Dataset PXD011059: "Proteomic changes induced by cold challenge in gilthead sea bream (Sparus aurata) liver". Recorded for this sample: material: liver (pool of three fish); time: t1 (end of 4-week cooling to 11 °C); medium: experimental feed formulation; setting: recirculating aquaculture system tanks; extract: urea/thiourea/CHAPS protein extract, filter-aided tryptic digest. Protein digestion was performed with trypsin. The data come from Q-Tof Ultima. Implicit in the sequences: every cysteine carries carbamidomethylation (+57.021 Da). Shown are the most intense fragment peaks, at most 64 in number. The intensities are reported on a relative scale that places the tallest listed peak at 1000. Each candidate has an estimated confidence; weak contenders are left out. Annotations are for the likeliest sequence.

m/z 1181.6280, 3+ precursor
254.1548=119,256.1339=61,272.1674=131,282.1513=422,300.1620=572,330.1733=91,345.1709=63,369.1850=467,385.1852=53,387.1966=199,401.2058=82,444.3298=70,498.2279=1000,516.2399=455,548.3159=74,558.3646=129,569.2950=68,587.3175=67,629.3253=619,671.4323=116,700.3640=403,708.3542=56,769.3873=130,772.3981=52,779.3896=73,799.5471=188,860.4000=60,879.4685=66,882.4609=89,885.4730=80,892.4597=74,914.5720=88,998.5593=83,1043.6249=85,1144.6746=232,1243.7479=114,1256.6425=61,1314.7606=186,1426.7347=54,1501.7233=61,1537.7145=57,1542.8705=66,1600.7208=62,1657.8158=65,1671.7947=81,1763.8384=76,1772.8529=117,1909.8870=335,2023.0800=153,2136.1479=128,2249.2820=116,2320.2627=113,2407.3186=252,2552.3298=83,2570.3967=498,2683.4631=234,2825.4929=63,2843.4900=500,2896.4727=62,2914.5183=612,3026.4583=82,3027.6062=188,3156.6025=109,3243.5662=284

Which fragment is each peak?
y5 558.3646 | y6 671.4323 | y7 799.5471 | y8 914.5720 | y9 1043.6249 | y10 1144.6746 | y11 1243.7479 | y12 1314.7606 | y14 1542.8705 | y18 2023.0800 | y19 2136.1479 | y20 2249.2820 | y21 2320.2627 | y22 2407.3186 | y23 2570.3967 | y24 2683.4631 | y25 2843.4900 | y26 2914.5183 | y27 3027.6062 | y28 3156.6025 | b5 516.2399 | b6 629.3253 | b7 700.3640 | y23-18 2552.3298 | y25-18 2825.4929 | y26-18 2896.4727 | b5-18 498.2279 | internal SELA 401.2058

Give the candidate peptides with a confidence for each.
[+42.0106]-ASVSELACIYSALILHDDEVAVTEDKLNALIK, probability 0.99

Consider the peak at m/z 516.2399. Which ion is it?
It is b5 at m/z 516.2399: the first 5 residues (ASVSE), charge 1+.